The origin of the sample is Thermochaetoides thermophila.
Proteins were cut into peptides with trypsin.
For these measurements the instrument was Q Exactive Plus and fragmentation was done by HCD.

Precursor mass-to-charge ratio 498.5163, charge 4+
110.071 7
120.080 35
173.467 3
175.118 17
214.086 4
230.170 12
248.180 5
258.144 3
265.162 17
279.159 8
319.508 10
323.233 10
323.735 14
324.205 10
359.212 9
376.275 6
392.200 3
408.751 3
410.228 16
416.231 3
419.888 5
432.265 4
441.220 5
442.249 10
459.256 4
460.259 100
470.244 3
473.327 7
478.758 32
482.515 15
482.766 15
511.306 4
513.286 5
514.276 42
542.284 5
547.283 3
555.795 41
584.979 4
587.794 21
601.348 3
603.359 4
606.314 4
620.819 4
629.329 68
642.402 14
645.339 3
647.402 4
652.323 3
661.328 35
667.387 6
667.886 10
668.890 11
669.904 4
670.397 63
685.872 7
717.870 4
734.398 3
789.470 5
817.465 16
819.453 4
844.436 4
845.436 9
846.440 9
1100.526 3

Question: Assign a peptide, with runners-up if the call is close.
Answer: [TMT6plex]-ETPIFM[Oxidation]AHGDK[TMT6plex]DR
P(correct): 0.99

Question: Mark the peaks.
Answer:
110.07: H immonium
120.08: F immonium
175.12: y1
230.17: whole tag
319.51: y6³⁺
324.21: y3²⁺
359.21: b1
392.20: y8³⁺
410.23: y5²⁺
432.27: a2
441.22: y9³⁺
442.25: b2-H2O
459.26: int TPIF
460.26: b2
470.24: y6-NH3²⁺
478.76: y6²⁺
482.52: precursor-CH4SO⁴⁺
482.77: precursor-CH4SO⁴⁺ iso1
514.28: y7²⁺
555.80: y8-CH4SO²⁺
587.79: y8²⁺
606.31: b12³⁺
629.33: y9-CH4SO²⁺
642.40: a4
645.34: int GDK[TMT6plex]D
647.40: y3
652.32: y9-H2O²⁺
661.33: y9²⁺
670.40: b4
685.87: y10-CH4SO²⁺
717.87: y10²⁺
789.47: a5
817.47: b5
819.45: y5

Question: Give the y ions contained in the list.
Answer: y1, y3, y5, y6, y7, y8, y9 and y10.

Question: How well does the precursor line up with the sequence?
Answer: Compared with the calculated m/z (498.5160), the error amounts to +0.7 ppm.